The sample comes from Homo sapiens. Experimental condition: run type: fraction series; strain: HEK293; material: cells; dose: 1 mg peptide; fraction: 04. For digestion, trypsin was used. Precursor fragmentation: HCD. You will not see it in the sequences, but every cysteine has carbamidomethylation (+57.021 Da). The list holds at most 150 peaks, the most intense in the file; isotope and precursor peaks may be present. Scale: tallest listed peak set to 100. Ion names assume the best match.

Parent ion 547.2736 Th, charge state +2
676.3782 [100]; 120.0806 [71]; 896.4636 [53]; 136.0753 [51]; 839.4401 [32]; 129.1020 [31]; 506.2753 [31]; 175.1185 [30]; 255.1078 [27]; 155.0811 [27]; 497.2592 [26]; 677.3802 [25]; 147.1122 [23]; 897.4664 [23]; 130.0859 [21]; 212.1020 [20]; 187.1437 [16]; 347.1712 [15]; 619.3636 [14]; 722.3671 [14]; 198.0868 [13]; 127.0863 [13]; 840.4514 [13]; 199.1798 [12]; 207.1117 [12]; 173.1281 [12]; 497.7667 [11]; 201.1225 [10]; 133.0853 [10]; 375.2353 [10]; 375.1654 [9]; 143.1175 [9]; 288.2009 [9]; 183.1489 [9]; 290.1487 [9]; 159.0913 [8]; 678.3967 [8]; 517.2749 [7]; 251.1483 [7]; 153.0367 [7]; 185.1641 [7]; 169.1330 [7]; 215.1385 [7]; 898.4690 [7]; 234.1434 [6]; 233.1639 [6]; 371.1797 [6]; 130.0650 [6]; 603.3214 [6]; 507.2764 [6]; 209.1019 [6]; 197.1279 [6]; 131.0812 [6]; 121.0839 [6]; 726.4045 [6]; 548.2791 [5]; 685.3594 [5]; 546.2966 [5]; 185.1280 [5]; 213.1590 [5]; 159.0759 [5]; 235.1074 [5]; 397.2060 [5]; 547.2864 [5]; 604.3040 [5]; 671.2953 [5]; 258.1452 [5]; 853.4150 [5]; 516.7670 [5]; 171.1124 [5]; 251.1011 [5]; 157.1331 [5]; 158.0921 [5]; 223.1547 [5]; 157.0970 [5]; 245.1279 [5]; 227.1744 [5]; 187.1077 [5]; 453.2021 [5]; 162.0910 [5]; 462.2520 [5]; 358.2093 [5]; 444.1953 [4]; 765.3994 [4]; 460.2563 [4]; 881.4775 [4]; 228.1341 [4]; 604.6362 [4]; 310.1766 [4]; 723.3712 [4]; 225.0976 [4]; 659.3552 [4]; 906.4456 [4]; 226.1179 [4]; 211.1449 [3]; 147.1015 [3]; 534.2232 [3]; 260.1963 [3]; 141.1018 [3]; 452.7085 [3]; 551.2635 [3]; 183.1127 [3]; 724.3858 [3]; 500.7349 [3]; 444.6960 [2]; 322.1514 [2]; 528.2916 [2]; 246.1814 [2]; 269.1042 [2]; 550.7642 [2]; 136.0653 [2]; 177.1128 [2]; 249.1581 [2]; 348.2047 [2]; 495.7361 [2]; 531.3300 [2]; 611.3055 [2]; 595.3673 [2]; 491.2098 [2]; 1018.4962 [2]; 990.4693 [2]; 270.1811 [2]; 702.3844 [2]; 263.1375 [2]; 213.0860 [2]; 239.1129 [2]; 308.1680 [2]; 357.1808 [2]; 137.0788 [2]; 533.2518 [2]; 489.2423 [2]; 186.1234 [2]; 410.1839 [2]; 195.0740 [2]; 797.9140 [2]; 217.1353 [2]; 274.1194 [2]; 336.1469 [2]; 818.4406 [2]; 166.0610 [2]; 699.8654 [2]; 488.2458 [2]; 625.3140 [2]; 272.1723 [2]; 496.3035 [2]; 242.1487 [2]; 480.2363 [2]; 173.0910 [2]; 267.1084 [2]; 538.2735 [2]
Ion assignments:
Imm-Y	136.0753
Imm-Y 13C	137.0788
y1-17	158.0921
y1	175.1185
b2	198.0868
b3	255.1078
y2	288.2009
y3-17	358.2093
int(PGYG)	375.1654
y3	375.2353
int(PGYGI)	488.2458
y4-17	489.2423
y9^2	497.2592
y4	506.2753
y4 13C	507.2764
parent-18^2	538.2735
y5	619.3636
y6-17	659.3552
y6	676.3782
y6 13C	677.3802
y7	839.4401
y8	896.4636
y8 13C	897.4664
y8 13C2	898.4690
Possible peptides: {"(carb)-GPGYGIMSIR": "confident, 99%"}
PTMs: carbamylation on the N-terminus
Formula: C47H76N14O14S
Monoisotopic mass: 1092.5386 Da
Protein: 2-oxoisovalerate dehydrogenase subunit alpha, mitochondrial (BCKDHA, P12694)
Protein positions: 288-297
Protein's organism: Homo sapiens
Precursor neutral mass: 1092.533 Da